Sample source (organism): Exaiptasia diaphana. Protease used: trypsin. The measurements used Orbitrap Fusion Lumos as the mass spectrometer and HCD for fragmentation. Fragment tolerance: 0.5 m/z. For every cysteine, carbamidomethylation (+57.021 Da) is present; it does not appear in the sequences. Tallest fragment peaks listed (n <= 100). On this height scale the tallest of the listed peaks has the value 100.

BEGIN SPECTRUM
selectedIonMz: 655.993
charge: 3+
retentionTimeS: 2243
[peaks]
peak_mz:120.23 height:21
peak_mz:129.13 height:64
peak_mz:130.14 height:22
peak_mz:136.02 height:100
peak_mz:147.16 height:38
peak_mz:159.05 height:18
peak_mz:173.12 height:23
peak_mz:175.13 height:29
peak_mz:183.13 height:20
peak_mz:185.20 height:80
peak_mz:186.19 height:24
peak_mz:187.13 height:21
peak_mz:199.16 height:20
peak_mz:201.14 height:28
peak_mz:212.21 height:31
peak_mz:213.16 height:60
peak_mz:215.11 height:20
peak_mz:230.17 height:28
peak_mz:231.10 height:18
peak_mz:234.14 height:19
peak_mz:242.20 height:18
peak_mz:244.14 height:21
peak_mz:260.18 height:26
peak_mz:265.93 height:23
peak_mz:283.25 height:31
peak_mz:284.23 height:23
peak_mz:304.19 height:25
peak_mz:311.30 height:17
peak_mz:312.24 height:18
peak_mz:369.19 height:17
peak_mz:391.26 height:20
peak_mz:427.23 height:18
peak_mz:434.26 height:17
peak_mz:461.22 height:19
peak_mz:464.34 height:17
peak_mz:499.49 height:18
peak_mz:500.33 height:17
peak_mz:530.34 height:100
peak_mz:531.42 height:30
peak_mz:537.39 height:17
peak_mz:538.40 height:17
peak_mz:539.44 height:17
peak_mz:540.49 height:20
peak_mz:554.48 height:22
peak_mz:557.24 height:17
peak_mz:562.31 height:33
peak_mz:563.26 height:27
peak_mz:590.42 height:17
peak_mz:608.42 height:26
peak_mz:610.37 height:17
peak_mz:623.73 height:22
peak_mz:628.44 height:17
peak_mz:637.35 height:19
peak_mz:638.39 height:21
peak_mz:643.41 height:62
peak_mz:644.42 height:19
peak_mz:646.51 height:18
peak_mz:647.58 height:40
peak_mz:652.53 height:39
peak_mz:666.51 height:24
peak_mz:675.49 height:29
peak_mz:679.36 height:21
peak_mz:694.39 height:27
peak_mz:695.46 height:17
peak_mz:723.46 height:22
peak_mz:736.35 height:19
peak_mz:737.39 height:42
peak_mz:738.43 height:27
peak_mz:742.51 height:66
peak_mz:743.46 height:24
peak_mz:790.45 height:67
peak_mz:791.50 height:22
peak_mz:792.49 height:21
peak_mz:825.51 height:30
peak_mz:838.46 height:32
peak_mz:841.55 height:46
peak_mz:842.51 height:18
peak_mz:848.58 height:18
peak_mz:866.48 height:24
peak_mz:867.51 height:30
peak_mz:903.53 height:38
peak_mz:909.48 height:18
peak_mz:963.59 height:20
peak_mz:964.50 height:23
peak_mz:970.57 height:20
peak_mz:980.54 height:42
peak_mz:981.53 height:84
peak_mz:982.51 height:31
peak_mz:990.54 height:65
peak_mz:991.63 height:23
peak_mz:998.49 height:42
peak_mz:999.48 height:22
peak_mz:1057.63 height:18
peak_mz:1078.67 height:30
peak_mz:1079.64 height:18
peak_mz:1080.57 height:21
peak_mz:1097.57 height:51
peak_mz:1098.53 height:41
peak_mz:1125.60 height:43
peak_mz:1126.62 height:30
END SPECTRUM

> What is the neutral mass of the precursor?
In daltons, 1964.957, from (m/z − 1.00728) × 3.

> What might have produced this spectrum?
YRNPYSQSEVVIPEER
Estimated confidence: secure

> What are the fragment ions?
175.13 y1; 304.19 y2; 530.34 y4; 643.41 y5; 742.51 y6; 841.55 y7; 970.57 y8; 1057.63 y9; 434.26 b3; 694.39 b5; 391.26 b6 2+; 909.48 b7; 1125.60 b9; 554.48 b9-H2O 2+; 136.02 immonium Y; 644.42 y5 iso1; 743.46 y6 iso1; 842.51 y7 iso1; 1126.62 b9 iso1

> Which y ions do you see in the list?
y1, y2, y4, y5, y6, y7, y8 and y9.

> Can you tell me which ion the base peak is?
Ion: immonium Y. m/z: 136.02. Corresponds to the immonium ion of tyrosine.

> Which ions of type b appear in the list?
b3, b5, b6, b7 and b9.